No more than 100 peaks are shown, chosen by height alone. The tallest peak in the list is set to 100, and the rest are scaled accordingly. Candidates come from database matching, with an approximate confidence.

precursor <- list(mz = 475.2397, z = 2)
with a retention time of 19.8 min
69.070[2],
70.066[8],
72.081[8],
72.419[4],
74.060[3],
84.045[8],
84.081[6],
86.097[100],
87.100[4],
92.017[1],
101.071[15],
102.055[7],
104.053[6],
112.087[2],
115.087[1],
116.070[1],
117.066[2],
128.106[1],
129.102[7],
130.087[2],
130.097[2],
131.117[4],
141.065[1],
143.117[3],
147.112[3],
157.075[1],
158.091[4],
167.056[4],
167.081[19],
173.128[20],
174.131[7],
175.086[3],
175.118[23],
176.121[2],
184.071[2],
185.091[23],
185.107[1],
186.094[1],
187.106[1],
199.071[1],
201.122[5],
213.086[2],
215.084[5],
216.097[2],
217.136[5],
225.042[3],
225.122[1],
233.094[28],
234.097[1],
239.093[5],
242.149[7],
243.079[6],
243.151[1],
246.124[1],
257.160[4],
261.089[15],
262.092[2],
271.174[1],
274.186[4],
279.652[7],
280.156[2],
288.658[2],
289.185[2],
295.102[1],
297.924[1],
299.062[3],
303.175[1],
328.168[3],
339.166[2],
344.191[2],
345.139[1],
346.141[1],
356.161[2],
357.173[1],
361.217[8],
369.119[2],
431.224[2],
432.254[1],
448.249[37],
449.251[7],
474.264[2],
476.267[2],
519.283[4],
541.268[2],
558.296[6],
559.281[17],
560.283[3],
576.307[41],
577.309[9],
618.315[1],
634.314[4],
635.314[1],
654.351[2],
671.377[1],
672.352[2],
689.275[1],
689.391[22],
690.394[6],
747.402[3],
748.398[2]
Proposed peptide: EMIQSSVR
Estimated probability: 99%
PTMs: none
Elemental formula: C38H68N12O14S
Calculated monoisotopic mass: 948.4699 Da
Precursor error: -5.3 ppm
Matched intensity: 67%
From protein: Tetratricopeptide repeat protein (NITMOv2_0142, A0A0K2G7J6)
Order not shown by the fragments: E1-M2
Peak annotations: 72.08: imm V; 84.05: imm E-H2O; 86.10: imm L/I; 87.10: imm L/I 13C; 101.07: imm Q; 102.06: a1; 104.05: imm M; 112.09: imm R-NH3; 158.09: y1-NH3; 175.12: y1; 176.12: y1 13C; 187.11: internal SV; 216.10: internal QS; 233.09: a2; 234.10: a2 13C; 242.15: internal IQ; 243.08: b2-H2O; 243.15: internal IQ 13C; 257.16: y2-NH3; 261.09: b2; 262.09: b2 13C; 274.19: y2; 279.65: y5-H2O++; 280.16: y5-H2O++ 13C; 288.66: y5++; 344.19: y3-NH3; 356.16: b3-H2O; 361.22: y3; 431.22: y4-NH3; 448.25: y4; 449.25: y4 13C; 558.30: y5-H2O; 559.28: y5-NH3; 560.28: y5-NH3 13C; 576.31: y5; 577.31: y5 13C; 671.38: y6-H2O; 689.39: y6; 690.39: y6 13C

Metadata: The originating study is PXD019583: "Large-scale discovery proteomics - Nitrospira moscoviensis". The biological source of the sample is Nitrospira moscoviensis. Conditions of this sample: run type: fraction series; strain: M-1; genome: NZ_CP011801.1; material: cells; medium: NOB mineral salts medium with nitrite; setting: membrane bioreactor, steady state; extract: soluble protein fraction, high pH reversed-phase fractionated; fraction: high pH fraction 2. The peptides result from digestion with trypsin. Note that the instrument was Q Exactive.